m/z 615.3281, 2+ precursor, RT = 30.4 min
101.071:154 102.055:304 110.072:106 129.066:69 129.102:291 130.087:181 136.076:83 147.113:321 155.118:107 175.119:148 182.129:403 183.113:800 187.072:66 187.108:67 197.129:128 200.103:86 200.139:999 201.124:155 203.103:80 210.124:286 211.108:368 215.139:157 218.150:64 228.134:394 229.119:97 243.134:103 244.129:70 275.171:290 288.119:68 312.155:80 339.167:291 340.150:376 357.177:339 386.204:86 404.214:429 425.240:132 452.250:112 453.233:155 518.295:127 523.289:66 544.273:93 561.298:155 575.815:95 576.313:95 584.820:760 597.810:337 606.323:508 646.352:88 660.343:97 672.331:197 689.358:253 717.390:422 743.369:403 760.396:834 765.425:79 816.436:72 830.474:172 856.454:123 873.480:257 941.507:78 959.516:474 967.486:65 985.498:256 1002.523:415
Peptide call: QVEIAQR[Deamidated]EGAK (99%)
PTMs: citrullination on R7 | Formula: C51H88N16O19 | Theoretical neutral mass: 1228.6412 Da | Precursor mass error: +0.4 ppm | Matched intensity: 65% | Bonds covered: 9 of 10 | Order not fixed by the main ion series: Q1-V2
Peaks accounted for:
- 147.11: y1
- 218.15: y2
- 275.17: y3
- 404.21: y4
- 561.30: y5
- 689.36: y6
- 760.40: y7
- 873.48: y8
- 1002.52: y9
- 228.13: b2
- 357.18: b3
- 129.10: y1-H2O
- 130.09: y1-NH3
- 201.12: y2-NH3
- 386.20: y4-H2O
- 544.27: y5-NH3
- 672.33: y6-NH3
- 743.37: y7-NH3
- 856.45: y8-NH3
- 985.50: y9-NH3
- 210.12: b2-H2O
- 211.11: b2-NH3
- 339.17: b3-H2O
- 340.15: b3-NH3
- 452.25: b4-H2O
- 453.23: b4-NH3
- 523.29: b5-H2O
- 101.07: a1
- 200.14: a2
- 606.32: prec-H2O^2
- 129.07: int(GA)
- 187.07: int(EG)
- 200.10: int(AQ)
- 215.14: int(EI-CO)
- 229.12: int(VE)
- 243.13: int(EI)
- 102.06: immonium E

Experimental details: The origin of the sample is Homo sapiens. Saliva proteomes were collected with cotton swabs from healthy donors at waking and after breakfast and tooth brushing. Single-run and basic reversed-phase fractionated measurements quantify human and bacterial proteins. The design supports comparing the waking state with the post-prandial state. Recorded for this sample: material: saliva; clinical group: healthy; fraction: 3. Proteins were subjected to digestion with trypsin. Ion dissociation was performed by HCD.